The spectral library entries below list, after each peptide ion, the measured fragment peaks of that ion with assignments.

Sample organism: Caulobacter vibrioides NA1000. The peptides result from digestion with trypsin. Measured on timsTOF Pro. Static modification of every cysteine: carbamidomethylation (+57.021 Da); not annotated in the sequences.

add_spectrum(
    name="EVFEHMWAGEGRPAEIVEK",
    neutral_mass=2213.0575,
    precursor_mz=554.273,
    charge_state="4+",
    masses=np.array([214.0981,221.1042,240.0849,240.1341,241.0945,241.1117,243.1057,249.0970,249.1270,258.1433,267.1016,267.1120,269.1059,276.1558,278.1186,290.1277,290.1357,323.1396,353.1493,358.1666,366.1526,375.2237,378.1567,396.1652,398.1506,400.1946,407.2343,413.1668,414.1753,485.2451,490.7805,509.9379,510.2039,511.2613,537.2678,545.2183,565.3141,596.2831,602.2403,602.7633,607.6279,608.2889,614.2385,617.3156,619.8298,624.2780,628.9822,644.9812,650.9857,653.3979,662.6554,667.8079,677.3546,697.3256,699.3817,708.3643,712.2816,712.8805,721.3276,725.3478,731.3033,737.3093,740.3638,755.3207,759.3070,768.3636,773.3351,782.8704,785.4382,787.8984,806.3818,810.4147,812.3434,814.3262,853.4626,882.4581,883.3862,909.4777,913.4065,920.9463,941.3878,952.5236,954.4418,956.4758,980.5165,998.5625,1037.5280,1067.5360,1109.5658,1184.6287,1199.5625,1222.5415,1255.6659,1433.7083,1441.7399,1442.8054,1498.6782,1572.7850,1709.8093,1709.8462]),
    heights=np.array([4,8,5,7,4,12,5,4,3,18,4,12,9,4,4,6,4,3,4,5,3,8,4,5,18,4,7,6,25,5,4,3,4,5,10,19,4,18,6,4,8,3,4,5,3,49,4,4,4,4,21,11,3,22,13,3,4,4,6,4,6,3,5,28,4,19,8,5,6,21,9,11,9,4,11,17,6,14,16,4,8,10,5,4,10,31,7,9,4,100,5,17,64,9,31,8,8,36,14,57]),
    ann=["","","","","","int HM-CO","","","","y2-H2O+","","","int HM","y2+","","","","","","","","y3+","","int FEH-H2O","int EHM","int GEGR","","","int FEH","","y9-H2O++","","","","","int FEHM","","","","","","","","","","b5-H2O+","","","","","y17+++","","","","","","","","","","","","","b6-H2O+","","","b6+","","y7+","","","","","","","","","","","","","","","","","y9+","","","","y11+","","","y12+","","y13+","","","y14+","","y15+"]
)
Conf.: 99%